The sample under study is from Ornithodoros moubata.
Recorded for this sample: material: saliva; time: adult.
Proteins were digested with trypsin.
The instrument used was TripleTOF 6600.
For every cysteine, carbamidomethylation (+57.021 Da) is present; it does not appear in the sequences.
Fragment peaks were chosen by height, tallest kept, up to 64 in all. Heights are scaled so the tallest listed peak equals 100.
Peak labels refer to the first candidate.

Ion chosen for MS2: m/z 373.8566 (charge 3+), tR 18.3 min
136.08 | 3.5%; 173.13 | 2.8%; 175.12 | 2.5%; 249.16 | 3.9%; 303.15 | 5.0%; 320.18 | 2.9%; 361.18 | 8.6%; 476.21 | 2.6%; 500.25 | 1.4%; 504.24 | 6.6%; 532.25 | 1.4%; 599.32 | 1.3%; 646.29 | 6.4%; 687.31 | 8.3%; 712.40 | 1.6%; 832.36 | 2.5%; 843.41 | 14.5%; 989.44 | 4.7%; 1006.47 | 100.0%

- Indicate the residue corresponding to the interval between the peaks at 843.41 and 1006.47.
  The spacing of 163.06 matches tyrosine (Y), whose residue mass is 163.06.

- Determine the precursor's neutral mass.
  Using (m/z − 1.00728) × 3, the mass is 1118.548 Da.

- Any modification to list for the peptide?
  No reportable modification.

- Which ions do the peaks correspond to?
  y1+ (175.12), y3+ (361.18), y4+ (476.21), y6+ (687.31), y7+ (843.41), y8+ (1006.47), y8-NH3+ (989.44), a2+ (249.16), immonium Y (136.08)

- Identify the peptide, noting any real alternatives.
  IYRPNDGER, 99%

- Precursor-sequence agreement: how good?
  The deviation from the calculated m/z of 373.8562 is +1.0 ppm.

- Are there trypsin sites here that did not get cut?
  The peptide contains none.

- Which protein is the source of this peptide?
  Lipoprotein (A0A1Z5KX70), residues 367 to 375; the same sequence is also encoded elsewhere (other genes: 1).